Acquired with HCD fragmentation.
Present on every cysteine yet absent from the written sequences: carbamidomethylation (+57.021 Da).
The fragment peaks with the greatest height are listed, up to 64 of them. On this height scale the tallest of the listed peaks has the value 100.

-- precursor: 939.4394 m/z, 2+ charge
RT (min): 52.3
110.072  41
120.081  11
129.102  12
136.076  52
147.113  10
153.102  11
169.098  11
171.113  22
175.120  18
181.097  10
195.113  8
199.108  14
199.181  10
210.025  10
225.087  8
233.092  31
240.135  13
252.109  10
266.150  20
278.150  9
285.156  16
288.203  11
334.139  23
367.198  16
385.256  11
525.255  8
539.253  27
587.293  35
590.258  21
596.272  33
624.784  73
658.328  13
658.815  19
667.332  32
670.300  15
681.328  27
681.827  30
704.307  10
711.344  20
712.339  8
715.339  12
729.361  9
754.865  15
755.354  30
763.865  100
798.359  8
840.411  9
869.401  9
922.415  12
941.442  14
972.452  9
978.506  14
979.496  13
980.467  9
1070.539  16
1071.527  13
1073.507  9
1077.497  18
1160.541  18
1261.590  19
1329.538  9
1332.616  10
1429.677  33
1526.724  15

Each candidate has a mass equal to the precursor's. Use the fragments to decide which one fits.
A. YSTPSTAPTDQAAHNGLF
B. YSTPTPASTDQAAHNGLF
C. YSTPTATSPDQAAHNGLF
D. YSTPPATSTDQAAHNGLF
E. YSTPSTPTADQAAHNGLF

YSTPPATSTDQAAHNGLF, labeled D.

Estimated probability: 0.99
Peak annotations: 587.293 -> y5+ | 658.328 -> y6+ | 729.361 -> y7+ | 972.452 -> y9+ | 1073.507 -> y10+ | 1160.541 -> y11+ | 1261.590 -> y12+ | 1332.616 -> y13+ | 1429.677 -> y14+ | 715.339 -> y14++ | 1526.724 -> y15+ | 763.865 -> y15++ | 712.339 -> y7-NH3+ | 840.411 -> y8-NH3+ | 754.865 -> y15-H2O++ | 755.354 -> y15-NH3++ | 233.092 -> b2-H2O+ | 334.139 -> b3-H2O+ | 169.098 -> internal-PA | 171.113 -> internal-GL | 181.097 -> internal-TP-H2O | 195.113 -> internal-PP | 199.108 -> internal-TP | 252.109 -> internal-HN | 266.150 -> internal-PPA | 285.156 -> internal-NGL | 367.198 -> internal-TPPA | 110.072 -> imm(H) | 120.081 -> imm(F) | 136.076 -> imm(Y)